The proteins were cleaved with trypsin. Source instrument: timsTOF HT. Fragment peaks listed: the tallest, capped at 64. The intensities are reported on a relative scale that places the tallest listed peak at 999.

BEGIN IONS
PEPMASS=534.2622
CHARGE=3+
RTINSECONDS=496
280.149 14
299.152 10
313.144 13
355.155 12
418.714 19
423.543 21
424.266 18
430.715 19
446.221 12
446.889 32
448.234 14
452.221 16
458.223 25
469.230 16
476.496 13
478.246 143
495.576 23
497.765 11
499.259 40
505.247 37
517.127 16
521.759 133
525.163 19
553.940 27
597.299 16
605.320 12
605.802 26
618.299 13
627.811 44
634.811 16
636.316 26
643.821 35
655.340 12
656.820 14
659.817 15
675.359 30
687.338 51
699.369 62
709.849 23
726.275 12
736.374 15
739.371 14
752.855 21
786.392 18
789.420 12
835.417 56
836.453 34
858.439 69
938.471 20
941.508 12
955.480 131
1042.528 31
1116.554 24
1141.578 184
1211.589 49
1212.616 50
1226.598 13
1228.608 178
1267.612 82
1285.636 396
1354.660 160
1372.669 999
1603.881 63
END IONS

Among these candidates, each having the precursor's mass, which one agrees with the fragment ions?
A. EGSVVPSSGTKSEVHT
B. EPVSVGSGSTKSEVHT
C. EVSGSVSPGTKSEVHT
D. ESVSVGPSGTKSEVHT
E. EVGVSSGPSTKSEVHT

Candidate C, EVSGSVSPGTKSEVHT. Matched b and y ions stand at 4 for A, 2 for B, 11 for C, 6 for D and 5 for E.

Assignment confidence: 0.99
Annotation: y8 858.439, y9 955.480, y9(2+) 478.246, y10 1042.528, y10(2+) 521.759, y11 1141.578, y12 1228.608, y13 1285.636, y14 1372.669, y15(2+) 736.374, b12 1116.554, y9-17 938.471, y12-17 1211.589, y12-18(2+) 605.802, y13-18 1267.612, y13-17(2+) 634.811, y14-18 1354.660, b4-18 355.155, internal TKSE 446.221